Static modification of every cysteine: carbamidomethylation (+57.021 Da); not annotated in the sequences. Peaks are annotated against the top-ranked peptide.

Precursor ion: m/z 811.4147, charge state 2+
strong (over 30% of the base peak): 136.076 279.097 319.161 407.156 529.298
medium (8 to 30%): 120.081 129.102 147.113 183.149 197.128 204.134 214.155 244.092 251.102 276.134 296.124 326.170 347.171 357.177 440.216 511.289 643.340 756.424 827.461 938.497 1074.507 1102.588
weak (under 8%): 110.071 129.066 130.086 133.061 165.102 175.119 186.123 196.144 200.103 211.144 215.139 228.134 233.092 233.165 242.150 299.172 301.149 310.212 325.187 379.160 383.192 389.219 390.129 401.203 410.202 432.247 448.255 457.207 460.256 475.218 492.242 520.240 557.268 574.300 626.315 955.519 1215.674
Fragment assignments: 147.113 (y1 +K); 204.134 (y2 +G); 319.161 (y3 +D); 432.247 (y4 +I); 529.298 (y5 +P); 643.340 (y6 +N); 756.424 (y7 +L); 827.461 (y8 +A); 955.519 (y9 +Q); 1102.588 (y10 +F); 1215.674 (y11 +I); 279.097 (b2 +YD); 407.156 (b3 +Q); 520.240 (b4 +I); 129.102 (y1-H2O); 130.086 (y1-NH3); 186.123 (y2-H2O); 301.149 (y3-H2O); 511.289 (y5-H2O); 626.315 (y6-NH3); 938.497 (y9-NH3); 390.129 (b3-NH3); 251.102 (a2); 379.160 (a3); 492.242 (a4); 183.149 (internal PI-CO); 200.103 (internal QA); 211.144 (internal PI); 214.155 (internal QI-CO); 228.134 (internal LN); 242.150 (internal QI); 244.092 (internal DQ); 276.134 (internal FQ); 299.172 (internal ALN); 325.187 (internal LNP); 326.170 (internal PID); 347.171 (internal FQA); 357.177 (internal DQI); 383.192 (internal PIDG); 389.219 (internal QIF); 440.216 (internal NPID); 460.256 (internal IFQA); 120.081 (immonium F); 136.076 (immonium Y)
Match: YDQIFQALNPIDGK
Chance of being right: 99%
Alternatives: -
Mods: none
Monoisotopic mass: 1620.8148 Da
Mass error: +0.0 ppm
Intensity explained: 86%
Bonds covered: 12 of 13
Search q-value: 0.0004
Measured neutral mass: 1620.815 Da

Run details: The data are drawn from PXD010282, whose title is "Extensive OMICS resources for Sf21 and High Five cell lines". Organisms in this study: Spodoptera frugiperda and Trichoplusia ni. Conditions of this sample: strain: Sf21; material: cells; extract: tryptic peptides, high pH reversed-phase prefractionated; method: MaxQuant Andromeda peak list, HCD FTMS. Digest: trypsin. Fragments with a clear isotope pattern were recalculated as singly charged ions.